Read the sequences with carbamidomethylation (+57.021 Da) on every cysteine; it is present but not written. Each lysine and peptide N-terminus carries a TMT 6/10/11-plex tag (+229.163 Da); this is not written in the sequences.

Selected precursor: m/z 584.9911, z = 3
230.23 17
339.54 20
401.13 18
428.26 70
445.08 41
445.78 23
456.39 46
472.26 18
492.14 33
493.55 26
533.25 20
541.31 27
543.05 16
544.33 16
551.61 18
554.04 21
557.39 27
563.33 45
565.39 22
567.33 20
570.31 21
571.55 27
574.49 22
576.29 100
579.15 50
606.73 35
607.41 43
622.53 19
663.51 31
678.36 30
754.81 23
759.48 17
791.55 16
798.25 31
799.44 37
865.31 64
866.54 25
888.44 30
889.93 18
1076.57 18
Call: SQYQEPLHLPGVR
Reliability: secure, 99%
Mods: only the fixed ones
Elemental formula: C76[13C]4H126N21[15N]O22
Mass error: -0.4 ppm
Intensity explained: 34%
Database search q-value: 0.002
Protein: Propionyl-CoA carboxylase alpha chain, mitochondrial (PCCA, P05165)
Protein positions: 418-430
Taxon: Homo sapiens
Residues whose order the peaks leave open: S1-E5, P10-R13
Annotated peaks: 339.54 [y6^2] | 428.26 [y4] | 445.08 [y8^2 or b2] | 541.31 [y5] | 579.15 [p-H2O^3] | 606.73 [b8^2] | 663.51 [b9^2] | 678.36 [y6] | 791.55 [y7] | 865.31 [b5] | 888.44 [y8]

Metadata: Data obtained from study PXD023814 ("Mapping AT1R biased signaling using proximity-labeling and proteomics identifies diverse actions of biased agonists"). The origin of the sample is Homo sapiens. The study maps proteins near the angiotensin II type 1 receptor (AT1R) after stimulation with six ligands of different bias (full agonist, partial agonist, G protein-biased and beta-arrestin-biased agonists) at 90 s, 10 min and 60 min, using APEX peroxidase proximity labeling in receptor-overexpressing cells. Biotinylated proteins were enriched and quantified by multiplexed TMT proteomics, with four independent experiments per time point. Recorded for this sample: material: cells (streptavidin-enriched proximity-labeled proteins); genotype: doxycycline-inducible AT1R-APEX overexpression; extract: biotin-streptavidin enrichment; method: TMT multiplexed labeling, Orbitrap. Peptides were generated by digestion with trypsin. Fragmented by CID. Fragment m/z values are accurate only to about 0.5.